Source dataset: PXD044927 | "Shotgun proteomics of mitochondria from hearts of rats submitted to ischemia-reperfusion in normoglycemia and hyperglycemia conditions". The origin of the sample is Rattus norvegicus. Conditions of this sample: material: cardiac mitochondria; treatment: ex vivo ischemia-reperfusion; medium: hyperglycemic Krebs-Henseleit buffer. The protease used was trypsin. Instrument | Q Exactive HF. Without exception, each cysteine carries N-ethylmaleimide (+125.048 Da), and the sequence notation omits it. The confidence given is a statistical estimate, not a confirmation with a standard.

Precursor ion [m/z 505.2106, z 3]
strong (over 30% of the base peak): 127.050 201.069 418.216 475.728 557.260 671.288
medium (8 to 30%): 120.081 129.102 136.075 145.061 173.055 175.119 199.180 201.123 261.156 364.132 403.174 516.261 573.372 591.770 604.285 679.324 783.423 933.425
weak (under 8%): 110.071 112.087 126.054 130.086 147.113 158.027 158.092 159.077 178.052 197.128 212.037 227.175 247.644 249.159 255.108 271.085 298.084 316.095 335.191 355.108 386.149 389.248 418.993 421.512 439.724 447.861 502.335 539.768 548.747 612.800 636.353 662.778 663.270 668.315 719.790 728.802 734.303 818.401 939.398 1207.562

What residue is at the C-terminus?
Residue: arginine (R).

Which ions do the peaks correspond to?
{"112.087": "immonium R-17", "136.075": "immonium Y", "145.061": "a2", "158.092": "y1-17", "173.055": "b2", "175.119": "y1", "386.149": "y2-17", "403.174": "y2", "418.216": "y5(2+)", "447.861": "y8(3+)", "475.728": "y6(2+)", "516.261": "y3", "548.747": "y7-17(2+)", "557.260": "y7(2+)", "662.778": "y8-17(2+)", "671.288": "y8(2+)", "679.324": "y4", "719.790": "y9-18(2+)", "728.802": "y9(2+)", "818.401": "y5-17", "933.425": "y6-17"}

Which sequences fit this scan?
GDCYDRYLCR, very strong, 99%